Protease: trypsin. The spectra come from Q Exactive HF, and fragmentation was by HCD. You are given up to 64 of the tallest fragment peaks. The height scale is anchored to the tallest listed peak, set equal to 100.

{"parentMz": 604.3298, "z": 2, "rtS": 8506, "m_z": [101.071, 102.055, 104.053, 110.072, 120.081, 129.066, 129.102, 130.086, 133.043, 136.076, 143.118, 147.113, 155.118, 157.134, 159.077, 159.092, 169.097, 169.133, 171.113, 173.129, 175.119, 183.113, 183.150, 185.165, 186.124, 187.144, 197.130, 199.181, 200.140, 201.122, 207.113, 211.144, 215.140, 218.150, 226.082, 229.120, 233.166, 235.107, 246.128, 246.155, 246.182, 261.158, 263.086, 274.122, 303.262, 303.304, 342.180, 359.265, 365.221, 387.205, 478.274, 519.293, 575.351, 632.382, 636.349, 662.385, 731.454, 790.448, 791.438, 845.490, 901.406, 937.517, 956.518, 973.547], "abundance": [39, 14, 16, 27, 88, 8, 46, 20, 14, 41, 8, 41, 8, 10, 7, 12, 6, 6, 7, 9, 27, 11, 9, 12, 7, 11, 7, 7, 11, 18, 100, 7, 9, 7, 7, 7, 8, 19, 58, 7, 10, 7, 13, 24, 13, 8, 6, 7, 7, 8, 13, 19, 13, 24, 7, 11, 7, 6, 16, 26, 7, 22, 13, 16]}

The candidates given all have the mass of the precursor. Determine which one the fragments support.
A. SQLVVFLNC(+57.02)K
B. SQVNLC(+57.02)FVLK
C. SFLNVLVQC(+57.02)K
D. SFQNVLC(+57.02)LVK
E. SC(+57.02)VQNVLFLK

D.

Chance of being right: 0.99
Fragment annotation:
101.071: Q immonium
120.081: F immonium
129.102: y1-H2O
130.086: y1-NH3
133.043: C(cam) immonium
147.113: y1
207.113: a2
235.107: b2
246.182: y2
359.265: y3
387.205: internal LC(+57.02)L
519.293: y4
632.382: y5
731.454: y6
845.490: y7
956.518: y8-NH3
973.547: y8